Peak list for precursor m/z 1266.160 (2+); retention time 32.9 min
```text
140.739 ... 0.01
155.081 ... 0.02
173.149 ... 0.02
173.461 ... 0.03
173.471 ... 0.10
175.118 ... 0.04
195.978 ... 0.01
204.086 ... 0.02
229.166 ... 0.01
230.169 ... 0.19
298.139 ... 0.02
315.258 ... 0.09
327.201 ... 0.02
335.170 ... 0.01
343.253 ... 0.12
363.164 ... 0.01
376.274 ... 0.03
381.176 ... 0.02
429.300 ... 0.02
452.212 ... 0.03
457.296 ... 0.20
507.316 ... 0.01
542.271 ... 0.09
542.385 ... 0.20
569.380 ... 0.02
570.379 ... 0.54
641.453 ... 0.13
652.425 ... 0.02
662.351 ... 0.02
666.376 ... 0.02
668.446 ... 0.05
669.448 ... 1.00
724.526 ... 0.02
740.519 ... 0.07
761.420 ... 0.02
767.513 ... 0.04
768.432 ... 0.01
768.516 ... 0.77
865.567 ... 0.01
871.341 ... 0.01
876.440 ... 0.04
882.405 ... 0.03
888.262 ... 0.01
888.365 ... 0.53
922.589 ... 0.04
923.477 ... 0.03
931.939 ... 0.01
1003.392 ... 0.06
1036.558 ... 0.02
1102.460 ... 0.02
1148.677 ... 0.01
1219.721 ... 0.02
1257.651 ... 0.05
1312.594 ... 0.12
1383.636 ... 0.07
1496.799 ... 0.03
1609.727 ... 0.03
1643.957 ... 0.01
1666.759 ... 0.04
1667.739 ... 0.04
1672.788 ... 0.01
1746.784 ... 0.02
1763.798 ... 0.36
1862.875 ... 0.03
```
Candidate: (+229.16)-INLVVPGPEAPLVDGC(+57.02)EGYFR
Probability: 0.99
Formula: C112[13C]4H180N27[15N]O33S
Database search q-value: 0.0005
Organism: Chaetomium thermophilum
Observed mass: 2530.305 Da
Residues whose order the peaks leave open: P8-E9, P11-L12, G15-E17, G18-F20
Identified fragments:
```text
140.739 ... 0.01 "?"
155.081 ... 0.02 "int. PG"
173.149 ... 0.02 "?"
173.461 ... 0.03 "?"
173.471 ... 0.10 "?"
175.118 ... 0.04 "y1"
195.978 ... 0.01 "?"
204.086 ... 0.02 "?"
229.166 ... 0.01 "?"
230.169 ... 0.19 "tag ion"
298.139 ... 0.02 "int. PEA"
315.258 ... 0.09 "a1"
327.201 ... 0.02 "int. NLV"
335.170 ... 0.01 "?"
343.253 ... 0.12 "b1"
363.164 ... 0.01 "?"
376.274 ... 0.03 "?"
381.176 ... 0.02 "int. PGPE"
429.300 ... 0.02 "a2"
452.212 ... 0.03 "int. PGPEA"
457.296 ... 0.20 "b2"
507.316 ... 0.01 "?"
542.271 ... 0.09 "y4"
542.385 ... 0.20 "a3"
569.380 ... 0.02 "?"
570.379 ... 0.54 "b3"
641.453 ... 0.13 "a4"
652.425 ... 0.02 "b4-NH3"
662.351 ... 0.02 "?"
666.376 ... 0.02 "?"
668.446 ... 0.05 "?"
669.448 ... 1.00 "b4"
724.526 ... 0.02 "?"
740.519 ... 0.07 "a5"
761.420 ... 0.02 "?"
767.513 ... 0.04 "?"
768.432 ... 0.01 "?"
768.516 ... 0.77 "b5"
865.567 ... 0.01 "b6"
871.341 ... 0.01 "y7-NH3"
876.440 ... 0.04 "?"
882.405 ... 0.03 "y16^2+"
888.262 ... 0.01 "?"
888.365 ... 0.53 "y7"
922.589 ... 0.04 "b7"
923.477 ... 0.03 "?"
931.939 ... 0.01 "y17^2+"
1003.392 ... 0.06 "y8"
1036.558 ... 0.02 "?"
1102.460 ... 0.02 "y9"
1148.677 ... 0.01 "b9"
1219.721 ... 0.02 "b10"
1257.651 ... 0.05 "precursor-NH3^2+"
1312.594 ... 0.12 "y11"
1383.636 ... 0.07 "y12"
1496.799 ... 0.03 "?"
1609.727 ... 0.03 "y14"
1643.957 ... 0.01 "b14"
1666.759 ... 0.04 "y15"
1667.739 ... 0.04 "?"
1672.788 ... 0.01 "?"
1746.784 ... 0.02 "y16-NH3"
1763.798 ... 0.36 "y16"
1862.875 ... 0.03 "y17"
```

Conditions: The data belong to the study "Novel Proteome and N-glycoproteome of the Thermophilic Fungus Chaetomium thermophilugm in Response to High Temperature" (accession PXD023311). The sample was sourced from Thermochaetoides thermophila. Sample details: strain: CGMCC 3.17990; material: mycelium; medium: CCM medium; time: 3 days growth; temperature: 30, 50 and 55 °C mixed in one TMT set; fraction: 5. Cleavage enzyme: trypsin. Spectra were recorded on Q Exactive Plus using HCD fragmentation.